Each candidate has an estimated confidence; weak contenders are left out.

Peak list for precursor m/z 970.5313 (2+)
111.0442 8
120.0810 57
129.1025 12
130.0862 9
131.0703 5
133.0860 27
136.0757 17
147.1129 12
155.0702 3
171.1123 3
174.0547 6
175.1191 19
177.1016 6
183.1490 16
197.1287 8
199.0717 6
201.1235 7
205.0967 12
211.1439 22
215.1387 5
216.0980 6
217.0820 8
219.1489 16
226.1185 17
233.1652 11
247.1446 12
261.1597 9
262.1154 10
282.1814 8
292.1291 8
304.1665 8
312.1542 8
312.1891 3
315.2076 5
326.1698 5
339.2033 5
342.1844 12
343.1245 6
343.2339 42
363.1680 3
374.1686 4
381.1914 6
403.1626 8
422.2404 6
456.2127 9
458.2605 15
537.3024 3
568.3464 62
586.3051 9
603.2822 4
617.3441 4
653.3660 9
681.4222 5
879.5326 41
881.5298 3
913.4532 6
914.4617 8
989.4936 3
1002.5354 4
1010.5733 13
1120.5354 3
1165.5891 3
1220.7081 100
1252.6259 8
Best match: VFGSESLPIMPTLPQPVK, secure
PTMs: none
Formula: C90H146N20O25S
Calculated monoisotopic mass: 1939.0489 Da
Error: -0.4 ppm
Share of listed intensity explained: 67%
Backbone bonds with an ion: 8 of 17
Ions assigned: 1220.7081 y11, 568.3464 y5, 120.0810 imm F, 343.2339 y3, 879.5326 y8, 211.1439 int LP, 226.1185 int PQ, 219.1489 a2, 183.1490 int LP-CO, 1010.5733 y9, 247.1446 b2, 205.0967 int FG, 147.1129 y1, 342.1844 int PIM, 129.1025 y1-H2O, 653.3660 int PIMPTL, 130.0862 y1-NH3, 217.0820 int SE, 304.1665 b3, 292.1291 int FGS, 197.1287 int PV, 201.1235 int SL, 199.0717 int SE-H2O, 177.1016 int FG-CO, 422.2404 int PQPV, 215.1387 int TL, 339.2033 int LPQ, 537.3024 int PTLPQ

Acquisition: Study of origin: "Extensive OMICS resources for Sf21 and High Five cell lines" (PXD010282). Organisms in this study: Spodoptera frugiperda and Trichoplusia ni. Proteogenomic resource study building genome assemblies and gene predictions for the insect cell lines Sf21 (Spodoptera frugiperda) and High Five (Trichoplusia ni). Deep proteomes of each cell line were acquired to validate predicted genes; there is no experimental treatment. Conditions of this sample: strain: Sf21; material: cells; extract: tryptic peptides, high pH reversed-phase prefractionated; method: MaxQuant Andromeda peak list, HCD FTMS. The proteins were cleaved with trypsin. Charge deconvolution was applied to those fragments whose charge was readable.